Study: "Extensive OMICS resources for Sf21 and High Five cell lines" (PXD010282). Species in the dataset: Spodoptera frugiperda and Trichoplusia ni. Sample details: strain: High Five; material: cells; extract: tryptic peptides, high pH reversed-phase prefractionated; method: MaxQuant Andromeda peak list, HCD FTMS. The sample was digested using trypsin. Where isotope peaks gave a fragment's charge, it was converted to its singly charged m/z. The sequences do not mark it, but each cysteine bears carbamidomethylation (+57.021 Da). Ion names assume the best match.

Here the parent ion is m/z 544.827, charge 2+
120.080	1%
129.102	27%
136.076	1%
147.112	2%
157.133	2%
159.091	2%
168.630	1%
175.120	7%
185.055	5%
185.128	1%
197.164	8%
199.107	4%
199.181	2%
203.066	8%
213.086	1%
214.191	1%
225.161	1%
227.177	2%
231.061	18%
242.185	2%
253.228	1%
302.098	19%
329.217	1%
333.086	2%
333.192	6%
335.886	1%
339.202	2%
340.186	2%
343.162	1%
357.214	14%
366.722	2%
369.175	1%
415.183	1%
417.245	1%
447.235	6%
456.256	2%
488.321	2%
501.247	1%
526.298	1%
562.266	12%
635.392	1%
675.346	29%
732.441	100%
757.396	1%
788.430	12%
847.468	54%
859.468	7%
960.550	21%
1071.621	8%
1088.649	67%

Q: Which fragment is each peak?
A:
- immonium F, 120.080
- y1+, 175.120
- int DP, 213.086
- a2+, 214.191
- b2-NH3+, 225.161
- b2+, 242.185
- a3+, 329.217
- b3-H2O+, 339.202
- b3-NH3+, 340.186
- b3+, 357.214
- y6++, 366.722
- y4+, 488.321
- y5+, 635.392
- y6+, 732.441
- y7+, 847.468
- y8+, 960.550
- p+, 1088.649

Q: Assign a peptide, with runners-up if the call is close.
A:
1. KIDPFTLVR | 0.99

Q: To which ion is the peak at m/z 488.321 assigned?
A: m/z: 488.321 | Ion: y4+ | Description: the last 4 residues (TLVR), charge 1+

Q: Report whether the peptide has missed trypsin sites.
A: It contains 1, located after K1.

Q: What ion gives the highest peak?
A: It is y6+ at m/z 732.441: the last 6 residues (PFTLVR), charge 1+.